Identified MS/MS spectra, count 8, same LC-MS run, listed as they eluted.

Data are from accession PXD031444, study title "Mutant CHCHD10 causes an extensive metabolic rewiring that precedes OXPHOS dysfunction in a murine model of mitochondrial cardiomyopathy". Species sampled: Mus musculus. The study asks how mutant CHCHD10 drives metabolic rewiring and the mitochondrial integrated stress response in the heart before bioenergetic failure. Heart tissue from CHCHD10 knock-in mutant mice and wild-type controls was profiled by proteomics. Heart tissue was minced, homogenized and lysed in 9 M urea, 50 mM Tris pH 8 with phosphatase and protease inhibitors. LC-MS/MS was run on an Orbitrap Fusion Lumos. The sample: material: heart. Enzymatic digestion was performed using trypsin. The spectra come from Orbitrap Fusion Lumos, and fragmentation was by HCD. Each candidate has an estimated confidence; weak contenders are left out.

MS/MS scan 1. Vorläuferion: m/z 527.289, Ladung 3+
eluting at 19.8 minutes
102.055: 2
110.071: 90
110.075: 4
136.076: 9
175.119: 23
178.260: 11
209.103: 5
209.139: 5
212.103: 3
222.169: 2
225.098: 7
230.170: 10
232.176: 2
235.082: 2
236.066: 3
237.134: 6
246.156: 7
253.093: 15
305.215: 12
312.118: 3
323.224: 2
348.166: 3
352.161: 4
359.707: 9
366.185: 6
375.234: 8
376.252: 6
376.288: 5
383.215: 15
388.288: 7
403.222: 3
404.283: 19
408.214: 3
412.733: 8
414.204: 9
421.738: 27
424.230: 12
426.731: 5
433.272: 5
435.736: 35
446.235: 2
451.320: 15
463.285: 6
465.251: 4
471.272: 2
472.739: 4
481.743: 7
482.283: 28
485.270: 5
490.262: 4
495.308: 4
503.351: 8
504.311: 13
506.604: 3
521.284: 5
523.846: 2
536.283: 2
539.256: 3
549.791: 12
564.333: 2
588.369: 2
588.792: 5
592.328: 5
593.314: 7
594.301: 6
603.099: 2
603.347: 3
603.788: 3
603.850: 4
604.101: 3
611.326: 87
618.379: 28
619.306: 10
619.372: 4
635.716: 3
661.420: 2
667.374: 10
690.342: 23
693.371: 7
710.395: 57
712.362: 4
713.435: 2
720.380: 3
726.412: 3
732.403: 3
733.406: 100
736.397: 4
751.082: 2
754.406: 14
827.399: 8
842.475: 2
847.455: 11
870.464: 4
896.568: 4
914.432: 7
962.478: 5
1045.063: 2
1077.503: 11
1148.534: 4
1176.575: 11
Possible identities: {"[TMTpro]-VVDDHVEVHAR": "almost certain"}
Elemental formula: C62[13C]7H111N19[15N]2O21
Interpreted peaks: 102.055 -> imm(E), 110.071 -> imm(H), 175.119 -> y1, 209.103 -> HA internal, 209.139 -> HV-CO internal, 225.098 -> DH-CO internal, 237.134 -> HV internal, 246.156 -> y2, 253.093 -> DH internal, 305.215 -> intact tag, 352.161 -> DHV internal, 366.185 -> y3-NH3, 376.288 -> a1, 383.215 -> y3, 404.283 -> b1, 424.230 -> y7++, 426.731 -> b5-H2O++, 435.736 -> b5++, 472.739 -> y8-H2O++, 481.743 -> y8++, 482.283 -> y4, 485.270 -> b6++, 503.351 -> b2, 521.284 -> p-H2O+++, 539.256 -> y9++, 549.791 -> b7++, 588.792 -> y10++, 593.314 -> y5-H2O, 594.301 -> y5-NH3, 611.326 -> y5, 618.379 -> b3, 693.371 -> y6-NH3, 710.395 -> y6, 733.406 -> b4, 842.475 -> a5, 847.455 -> y7, 870.464 -> b5, 962.478 -> y8, 1077.503 -> y9, 1176.575 -> y10

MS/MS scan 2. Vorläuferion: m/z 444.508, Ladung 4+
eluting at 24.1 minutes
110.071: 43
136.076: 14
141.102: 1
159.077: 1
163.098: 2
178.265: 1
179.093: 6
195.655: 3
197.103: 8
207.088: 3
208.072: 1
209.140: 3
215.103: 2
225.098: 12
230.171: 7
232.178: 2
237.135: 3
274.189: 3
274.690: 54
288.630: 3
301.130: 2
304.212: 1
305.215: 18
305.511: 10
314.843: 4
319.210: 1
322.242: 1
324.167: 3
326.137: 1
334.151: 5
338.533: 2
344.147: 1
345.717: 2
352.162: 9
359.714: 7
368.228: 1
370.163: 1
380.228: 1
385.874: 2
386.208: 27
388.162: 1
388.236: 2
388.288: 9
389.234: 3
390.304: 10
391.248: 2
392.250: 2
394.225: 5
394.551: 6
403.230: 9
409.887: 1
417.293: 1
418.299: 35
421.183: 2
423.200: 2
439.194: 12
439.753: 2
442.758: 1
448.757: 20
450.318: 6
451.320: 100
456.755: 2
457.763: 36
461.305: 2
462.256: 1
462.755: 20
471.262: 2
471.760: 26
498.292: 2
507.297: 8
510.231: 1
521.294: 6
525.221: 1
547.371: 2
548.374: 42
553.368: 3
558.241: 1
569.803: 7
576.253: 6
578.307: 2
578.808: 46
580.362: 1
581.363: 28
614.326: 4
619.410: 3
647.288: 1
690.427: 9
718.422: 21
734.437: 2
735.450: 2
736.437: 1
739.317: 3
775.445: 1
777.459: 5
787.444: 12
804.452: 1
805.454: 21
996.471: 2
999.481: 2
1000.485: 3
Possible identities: {"[TMTpro]-IYHSHVDAPK[TMTpro]": "almost certain"}
Elemental formula: C69[13C]14H129N17[15N]4O21
Interpreted peaks: 110.071 -> imm(H), 136.076 -> imm(Y), 197.103 -> HS-CO internal, 207.088 -> HS-H2O internal, 209.140 -> HV-CO internal, 215.103 -> VD internal, 225.098 -> HS internal, 237.135 -> HV internal, 274.690 -> y2++, 301.130 -> YH internal, 305.215 -> intact tag, 314.843 -> b5+++, 324.167 -> SHV internal, 352.162 -> HVD internal, 359.714 -> b3++, 386.208 -> b7+++, 388.162 -> YHS internal, 390.304 -> a1, 394.225 -> b4-H2O++, 403.230 -> b4++, 409.887 -> b8+++, 418.299 -> b1, 423.200 -> HVDA internal, 439.194 -> SHVD internal, 451.320 -> y1, 462.755 -> b5-H2O++, 471.760 -> b5++, 521.294 -> b6++, 525.221 -> YHSH internal, 548.374 -> y2, 553.368 -> a2, 569.803 -> b7-H2O++, 578.808 -> b7++, 581.363 -> b2, 614.326 -> b8++, 619.410 -> y3, 690.427 -> a3, 718.422 -> b3, 734.437 -> y4, 777.459 -> a4, 787.444 -> b4-H2O, 805.454 -> b4

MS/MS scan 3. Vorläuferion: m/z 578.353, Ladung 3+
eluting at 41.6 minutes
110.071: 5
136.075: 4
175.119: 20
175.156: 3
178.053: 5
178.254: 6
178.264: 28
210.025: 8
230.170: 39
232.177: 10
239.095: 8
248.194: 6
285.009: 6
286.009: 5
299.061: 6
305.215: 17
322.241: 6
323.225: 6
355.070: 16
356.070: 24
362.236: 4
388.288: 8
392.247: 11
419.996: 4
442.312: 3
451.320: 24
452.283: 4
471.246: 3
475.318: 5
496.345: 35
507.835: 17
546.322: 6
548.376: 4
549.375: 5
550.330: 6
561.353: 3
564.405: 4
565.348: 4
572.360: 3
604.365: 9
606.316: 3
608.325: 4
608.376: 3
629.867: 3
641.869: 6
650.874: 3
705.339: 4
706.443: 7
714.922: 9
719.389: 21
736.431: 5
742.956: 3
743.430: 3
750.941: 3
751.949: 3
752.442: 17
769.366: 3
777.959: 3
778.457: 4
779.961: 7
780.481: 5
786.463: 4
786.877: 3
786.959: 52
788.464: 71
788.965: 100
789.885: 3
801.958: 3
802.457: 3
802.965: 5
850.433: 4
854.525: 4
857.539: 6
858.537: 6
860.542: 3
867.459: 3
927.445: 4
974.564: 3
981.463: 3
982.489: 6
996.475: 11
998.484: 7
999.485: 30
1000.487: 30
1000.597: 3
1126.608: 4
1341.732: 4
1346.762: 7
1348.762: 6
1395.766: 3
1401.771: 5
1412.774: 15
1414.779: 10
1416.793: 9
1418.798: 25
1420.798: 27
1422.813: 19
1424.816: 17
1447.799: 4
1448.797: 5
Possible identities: {"[TMTpro]-GLEDMK[TMTpro]K[TMTpro]": "highly likely"}
Elemental formula: C58[13C]21H136N12[15N]6O21S
Interpreted peaks: 305.215 -> intact tag, 362.236 -> b1, 442.312 -> y2++, 451.320 -> y1, 475.318 -> b2, 507.835 -> y3++, 565.348 -> y4++, 604.365 -> b3, 629.867 -> y5++, 641.869 -> b6++, 719.389 -> b4, 850.433 -> b5

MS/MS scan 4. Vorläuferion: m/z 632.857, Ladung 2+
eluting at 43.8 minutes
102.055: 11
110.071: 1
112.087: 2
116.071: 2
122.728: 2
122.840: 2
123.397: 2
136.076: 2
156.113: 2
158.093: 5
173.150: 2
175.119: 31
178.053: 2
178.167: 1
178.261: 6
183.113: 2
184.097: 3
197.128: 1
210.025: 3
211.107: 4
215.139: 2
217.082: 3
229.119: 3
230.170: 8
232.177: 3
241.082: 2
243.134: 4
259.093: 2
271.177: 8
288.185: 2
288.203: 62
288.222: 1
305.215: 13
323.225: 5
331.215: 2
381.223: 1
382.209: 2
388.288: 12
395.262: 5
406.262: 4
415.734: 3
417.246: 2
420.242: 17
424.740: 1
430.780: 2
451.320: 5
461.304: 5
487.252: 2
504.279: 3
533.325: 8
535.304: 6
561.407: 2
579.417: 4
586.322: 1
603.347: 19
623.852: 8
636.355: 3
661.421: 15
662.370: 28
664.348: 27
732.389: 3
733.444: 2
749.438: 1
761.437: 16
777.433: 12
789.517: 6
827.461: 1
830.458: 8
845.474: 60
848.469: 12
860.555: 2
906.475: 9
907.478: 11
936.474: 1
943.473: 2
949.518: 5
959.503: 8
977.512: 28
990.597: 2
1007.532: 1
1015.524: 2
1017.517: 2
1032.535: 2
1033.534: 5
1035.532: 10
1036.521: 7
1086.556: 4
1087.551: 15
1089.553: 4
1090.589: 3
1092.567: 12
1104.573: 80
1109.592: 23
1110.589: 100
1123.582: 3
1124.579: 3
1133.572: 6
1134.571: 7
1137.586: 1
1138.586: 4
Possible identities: {"[TMTpro]-DLEVSEIR": "almost certain"}
Elemental formula: C48[13C]7H94N12[15N]2O19
Interpreted peaks: 102.055 -> imm(E), 112.087 -> imm(R-NH3), 158.093 -> y1-NH3, 175.119 -> y1, 271.177 -> y2-NH3, 288.203 -> y2, 305.215 -> intact tag, 417.246 -> y3, 420.242 -> b1, 487.252 -> y4-NH3, 504.279 -> y4, 533.325 -> b2, 586.322 -> y5-NH3, 603.347 -> y5, 623.852 -> p-H2O++, 662.370 -> b3, 732.389 -> y6, 733.444 -> a4, 761.437 -> b4, 827.461 -> y7-H2O, 830.458 -> b5-H2O, 845.474 -> y7, 848.469 -> b5, 949.518 -> a6, 959.503 -> b6-H2O, 977.512 -> b6, 1090.589 -> b7

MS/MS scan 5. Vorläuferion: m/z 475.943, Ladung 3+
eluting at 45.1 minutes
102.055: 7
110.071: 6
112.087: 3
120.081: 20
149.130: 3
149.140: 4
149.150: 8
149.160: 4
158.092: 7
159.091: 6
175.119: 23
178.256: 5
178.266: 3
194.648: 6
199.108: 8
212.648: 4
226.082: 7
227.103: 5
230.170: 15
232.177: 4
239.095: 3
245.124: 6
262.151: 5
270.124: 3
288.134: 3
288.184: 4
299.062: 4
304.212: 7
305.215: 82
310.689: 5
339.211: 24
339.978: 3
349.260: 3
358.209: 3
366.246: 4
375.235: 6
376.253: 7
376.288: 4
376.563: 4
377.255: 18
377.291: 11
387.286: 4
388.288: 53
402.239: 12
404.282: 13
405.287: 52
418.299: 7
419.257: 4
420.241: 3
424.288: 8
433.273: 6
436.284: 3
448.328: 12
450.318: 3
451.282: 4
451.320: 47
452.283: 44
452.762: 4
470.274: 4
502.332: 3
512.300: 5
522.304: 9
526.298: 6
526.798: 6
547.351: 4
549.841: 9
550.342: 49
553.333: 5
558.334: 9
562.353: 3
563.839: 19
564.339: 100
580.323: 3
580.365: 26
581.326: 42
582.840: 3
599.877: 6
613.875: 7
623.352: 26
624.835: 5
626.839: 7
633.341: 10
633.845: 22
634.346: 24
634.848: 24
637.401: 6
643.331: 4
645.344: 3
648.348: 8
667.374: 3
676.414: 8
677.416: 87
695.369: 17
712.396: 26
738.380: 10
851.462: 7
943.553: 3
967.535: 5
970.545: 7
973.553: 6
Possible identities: {"[TMTpro]-NRLDTFLSR": "highly likely"}
Elemental formula: C56[13C]7H105N17[15N]2O18
Interpreted peaks: 112.087 -> imm(R-NH3), 120.081 -> imm(F), 158.092 -> y1-NH3, 175.119 -> y1, 245.124 -> y2-NH3, 262.151 -> y2, 288.184 -> b2++, 305.215 -> intact tag, 358.209 -> y3-NH3, 375.235 -> y3, 402.239 -> b4++, 419.257 -> b1, 452.762 -> b5++, 522.304 -> y4, 526.298 -> b6++, 526.798 -> b6++ isotope, 558.334 -> b2-NH3, 582.840 -> b7++, 623.352 -> y5, 738.380 -> y6, 851.462 -> y7

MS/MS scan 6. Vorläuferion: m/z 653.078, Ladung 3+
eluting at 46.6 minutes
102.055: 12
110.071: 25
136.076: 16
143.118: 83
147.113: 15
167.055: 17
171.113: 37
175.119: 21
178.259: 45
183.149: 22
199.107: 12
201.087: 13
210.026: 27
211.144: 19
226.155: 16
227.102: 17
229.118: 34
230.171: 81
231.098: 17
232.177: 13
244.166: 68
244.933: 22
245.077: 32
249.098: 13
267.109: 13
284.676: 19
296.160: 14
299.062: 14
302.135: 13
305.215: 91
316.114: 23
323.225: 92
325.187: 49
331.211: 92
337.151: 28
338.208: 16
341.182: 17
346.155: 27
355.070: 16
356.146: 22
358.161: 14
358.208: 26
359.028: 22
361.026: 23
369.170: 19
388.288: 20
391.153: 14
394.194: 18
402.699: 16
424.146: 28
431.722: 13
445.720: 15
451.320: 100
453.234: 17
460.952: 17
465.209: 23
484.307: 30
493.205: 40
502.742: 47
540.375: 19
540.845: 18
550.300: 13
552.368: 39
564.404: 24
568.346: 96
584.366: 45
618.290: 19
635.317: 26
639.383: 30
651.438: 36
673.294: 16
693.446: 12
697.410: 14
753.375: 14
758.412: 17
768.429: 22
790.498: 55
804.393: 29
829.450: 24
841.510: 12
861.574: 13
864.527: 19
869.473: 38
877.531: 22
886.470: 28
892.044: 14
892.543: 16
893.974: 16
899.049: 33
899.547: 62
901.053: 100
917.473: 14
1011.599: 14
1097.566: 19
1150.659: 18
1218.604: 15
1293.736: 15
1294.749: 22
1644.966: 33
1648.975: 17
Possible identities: {"[TMTpro]-TK[TMTpro]ELSPELK[TMTpro]": "highly likely"}
Elemental formula: C70[13C]21H156N14[15N]6O25
Interpreted peaks: 102.055 -> imm(E), 305.215 -> intact tag, 451.320 -> y1, 484.307 -> b3++, 540.845 -> b4++, 564.404 -> y2, 584.366 -> b5++, 693.446 -> y3, 697.410 -> b7++, 790.498 -> y4, 877.531 -> y5

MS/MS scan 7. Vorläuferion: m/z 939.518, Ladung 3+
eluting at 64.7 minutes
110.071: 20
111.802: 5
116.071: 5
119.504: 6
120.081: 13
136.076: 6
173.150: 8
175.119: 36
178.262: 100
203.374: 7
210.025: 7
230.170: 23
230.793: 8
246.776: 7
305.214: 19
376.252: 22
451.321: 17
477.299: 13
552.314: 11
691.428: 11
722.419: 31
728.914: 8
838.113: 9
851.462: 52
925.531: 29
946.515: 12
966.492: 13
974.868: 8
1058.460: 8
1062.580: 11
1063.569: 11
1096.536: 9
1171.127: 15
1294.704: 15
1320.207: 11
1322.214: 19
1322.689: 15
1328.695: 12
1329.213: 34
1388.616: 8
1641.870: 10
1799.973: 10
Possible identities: {"[TMTpro]-ATLTFSHLNK[TMTpro]EDEGLYTIR": "almost certain"}
Elemental formula: C114[13C]14H204N28[15N]4O38
Interpreted peaks: 110.071 -> imm(H), 120.081 -> imm(F), 136.076 -> imm(Y), 175.119 -> y1, 305.214 -> intact tag, 376.252 -> b1, 477.299 -> b2, 552.314 -> y4, 691.428 -> b4, 722.419 -> y6, 851.462 -> y7, 925.531 -> b6, 946.515 -> y13++, 966.492 -> y8, 1062.580 -> b7, 1063.569 -> y15++, 1641.870 -> y11

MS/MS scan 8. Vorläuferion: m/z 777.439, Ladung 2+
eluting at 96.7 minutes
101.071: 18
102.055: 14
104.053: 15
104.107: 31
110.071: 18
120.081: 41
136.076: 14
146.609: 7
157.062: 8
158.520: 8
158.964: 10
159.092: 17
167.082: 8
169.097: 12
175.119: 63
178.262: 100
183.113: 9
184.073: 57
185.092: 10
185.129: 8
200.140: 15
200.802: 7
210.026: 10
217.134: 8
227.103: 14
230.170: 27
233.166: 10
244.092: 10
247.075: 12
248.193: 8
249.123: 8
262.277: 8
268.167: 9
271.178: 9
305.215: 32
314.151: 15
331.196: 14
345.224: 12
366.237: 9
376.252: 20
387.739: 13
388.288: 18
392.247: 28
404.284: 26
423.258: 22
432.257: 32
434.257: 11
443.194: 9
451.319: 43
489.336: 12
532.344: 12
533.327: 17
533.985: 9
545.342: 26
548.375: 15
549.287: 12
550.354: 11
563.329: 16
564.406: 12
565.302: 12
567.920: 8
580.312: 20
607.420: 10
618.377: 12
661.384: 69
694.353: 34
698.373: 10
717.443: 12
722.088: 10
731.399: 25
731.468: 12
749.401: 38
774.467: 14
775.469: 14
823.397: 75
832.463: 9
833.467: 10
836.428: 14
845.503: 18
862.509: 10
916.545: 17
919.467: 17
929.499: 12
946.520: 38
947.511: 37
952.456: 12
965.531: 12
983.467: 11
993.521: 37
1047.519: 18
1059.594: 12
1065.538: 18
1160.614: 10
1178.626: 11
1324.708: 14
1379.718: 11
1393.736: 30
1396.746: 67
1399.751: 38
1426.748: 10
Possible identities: {"[TMTpro]-AILEMEQFIR": "almost certain"}
Elemental formula: C64[13C]7H117N15[15N]2O19S
Interpreted peaks: 101.071 -> imm(Q), 102.055 -> imm(E), 104.053 -> imm(M), 120.081 -> imm(F), 175.119 -> y1, 271.178 -> y2-NH3, 305.215 -> intact tag, 376.252 -> b1, 489.336 -> b2, 563.329 -> y4, 731.468 -> b4, 862.509 -> b5, 952.456 -> y7, 1047.519 -> y8-H2O, 1065.538 -> y8, 1160.614 -> y9-H2O, 1178.626 -> y9